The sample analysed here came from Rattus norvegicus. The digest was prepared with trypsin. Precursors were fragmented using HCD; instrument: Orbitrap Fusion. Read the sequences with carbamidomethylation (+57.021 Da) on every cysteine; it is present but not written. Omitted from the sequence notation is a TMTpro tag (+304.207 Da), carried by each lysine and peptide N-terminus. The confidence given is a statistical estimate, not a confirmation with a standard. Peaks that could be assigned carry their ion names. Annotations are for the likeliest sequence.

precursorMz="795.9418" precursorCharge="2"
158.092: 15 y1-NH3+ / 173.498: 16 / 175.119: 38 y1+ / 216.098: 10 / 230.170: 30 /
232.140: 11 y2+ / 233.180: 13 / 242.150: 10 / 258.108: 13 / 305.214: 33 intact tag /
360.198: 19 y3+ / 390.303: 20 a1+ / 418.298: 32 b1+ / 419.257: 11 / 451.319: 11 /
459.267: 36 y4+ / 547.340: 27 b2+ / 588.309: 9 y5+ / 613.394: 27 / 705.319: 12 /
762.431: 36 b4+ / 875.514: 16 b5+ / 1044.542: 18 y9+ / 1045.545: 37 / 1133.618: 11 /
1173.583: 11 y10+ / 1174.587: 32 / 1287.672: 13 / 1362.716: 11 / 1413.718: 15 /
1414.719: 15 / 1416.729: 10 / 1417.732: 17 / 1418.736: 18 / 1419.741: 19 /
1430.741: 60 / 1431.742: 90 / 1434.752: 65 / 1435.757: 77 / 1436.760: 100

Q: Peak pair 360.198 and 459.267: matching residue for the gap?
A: Observed 99.069, residue mass 99.068, matched to valine (V).

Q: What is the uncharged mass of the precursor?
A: Applying (m/z − 1.00728) × 2 yields 1589.869 Da.

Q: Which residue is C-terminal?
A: Arginine, R.

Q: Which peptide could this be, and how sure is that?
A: LESQLQEVQGR
Probability: 99%
Runners-up: none close

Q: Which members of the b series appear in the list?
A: b1, b2, b4 and b5.